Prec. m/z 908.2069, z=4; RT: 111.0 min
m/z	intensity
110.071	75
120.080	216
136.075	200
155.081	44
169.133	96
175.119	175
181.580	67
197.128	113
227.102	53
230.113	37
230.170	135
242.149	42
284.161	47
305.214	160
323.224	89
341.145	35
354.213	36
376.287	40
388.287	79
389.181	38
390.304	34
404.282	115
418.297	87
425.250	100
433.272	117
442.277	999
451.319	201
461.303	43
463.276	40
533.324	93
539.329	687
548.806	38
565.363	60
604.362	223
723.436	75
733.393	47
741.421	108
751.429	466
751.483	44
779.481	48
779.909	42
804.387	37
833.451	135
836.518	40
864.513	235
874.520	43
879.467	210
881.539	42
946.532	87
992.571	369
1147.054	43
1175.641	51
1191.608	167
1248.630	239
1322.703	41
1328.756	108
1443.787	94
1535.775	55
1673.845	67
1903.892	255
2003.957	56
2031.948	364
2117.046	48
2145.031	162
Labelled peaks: 120.080 -> imm(F), 136.075 -> imm(Y), 175.119 -> y1+, 305.214 -> tag ion, 425.250 -> y4-NH3+, 433.272 -> b1+, 442.277 -> y4+, 733.393 -> b3+, 779.909 -> b7++, 833.451 -> y7+, 946.532 -> y8+, 1175.641 -> y10+, 1328.756 -> b5+, 1443.787 -> b6+, 1673.845 -> b8+, 1903.892 -> b10+, 2003.957 -> a11+, 2031.948 -> b11+, 2117.046 -> a12+, 2145.031 -> b12+
Peptide call: (+304.21)-QWNYK(+304.21)DDDDDQLFYTQLYLDPGLR
Conf.: confident
Modified residues: a TMTpro tag on the N-terminus and a TMTpro tag on K5
Elemental formula: C153[13C]14H243N35[15N]4O51
Monoisotopic mass: 3628.7971 Da
Mass error: +0.4 ppm
Intensity explained: 42%
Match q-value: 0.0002
Source protein: Multifunctional procollagen lysine hydroxylase and glycosyltransferase LH3 (Plod3, Q9R0E1)
Residues: 185-208
Organism: Mus musculus
Precursor neutral mass: 3628.798 Da

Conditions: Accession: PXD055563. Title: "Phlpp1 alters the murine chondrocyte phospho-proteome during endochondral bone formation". The sample comes from Mus musculus. Peptides were produced with trypsin as the protease. Which instrument? Orbitrap Fusion Lumos.